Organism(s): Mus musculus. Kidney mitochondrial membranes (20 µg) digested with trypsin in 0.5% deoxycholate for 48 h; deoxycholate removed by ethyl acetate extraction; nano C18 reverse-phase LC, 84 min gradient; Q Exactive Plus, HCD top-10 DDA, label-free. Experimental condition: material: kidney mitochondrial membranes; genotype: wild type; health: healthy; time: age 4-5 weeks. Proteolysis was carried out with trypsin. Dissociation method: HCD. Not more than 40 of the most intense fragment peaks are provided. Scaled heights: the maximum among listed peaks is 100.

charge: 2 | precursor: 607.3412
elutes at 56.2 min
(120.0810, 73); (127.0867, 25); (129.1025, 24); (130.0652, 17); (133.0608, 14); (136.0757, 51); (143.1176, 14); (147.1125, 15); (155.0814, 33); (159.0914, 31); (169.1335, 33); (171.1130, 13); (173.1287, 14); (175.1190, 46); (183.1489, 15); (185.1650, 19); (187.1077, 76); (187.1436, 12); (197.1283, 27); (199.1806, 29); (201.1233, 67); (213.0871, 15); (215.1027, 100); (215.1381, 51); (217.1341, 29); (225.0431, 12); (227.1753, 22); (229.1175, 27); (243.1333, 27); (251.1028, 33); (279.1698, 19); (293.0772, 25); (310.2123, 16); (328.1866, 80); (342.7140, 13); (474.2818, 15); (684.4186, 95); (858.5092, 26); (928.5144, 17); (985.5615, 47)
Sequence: VEGPFPLWLR (confidence 55%)
What each peak is:
(120.0810, 73) = immonium F; (127.0867, 25) = unassigned; (129.1025, 24) = unassigned; (130.0652, 17) = unassigned; (133.0608, 14) = unassigned; (136.0757, 51) = unassigned; (143.1176, 14) = unassigned; (147.1125, 15) = unassigned; (155.0814, 33) = unassigned; (159.0914, 31) = immonium W; (169.1335, 33) = unassigned; (171.1130, 13) = unassigned; (173.1287, 14) = unassigned; (175.1190, 46) = y1; (183.1489, 15) = unassigned; (185.1650, 19) = unassigned; (187.1077, 76) = unassigned; (187.1436, 12) = unassigned; (197.1283, 27) = unassigned; (199.1806, 29) = unassigned; (201.1233, 67) = a2; (213.0871, 15) = unassigned; (215.1027, 100) = unassigned; (215.1381, 51) = unassigned; (217.1341, 29) = unassigned; (225.0431, 12) = unassigned; (227.1753, 22) = unassigned; (229.1175, 27) = b2; (243.1333, 27) = unassigned; (251.1028, 33) = unassigned; (279.1698, 19) = unassigned; (293.0772, 25) = unassigned; (310.2123, 16) = unassigned; (328.1866, 80) = unassigned; (342.7140, 13) = y5^2; (474.2818, 15) = y3; (684.4186, 95) = y5; (858.5092, 26) = unassigned; (928.5144, 17) = unassigned; (985.5615, 47) = y8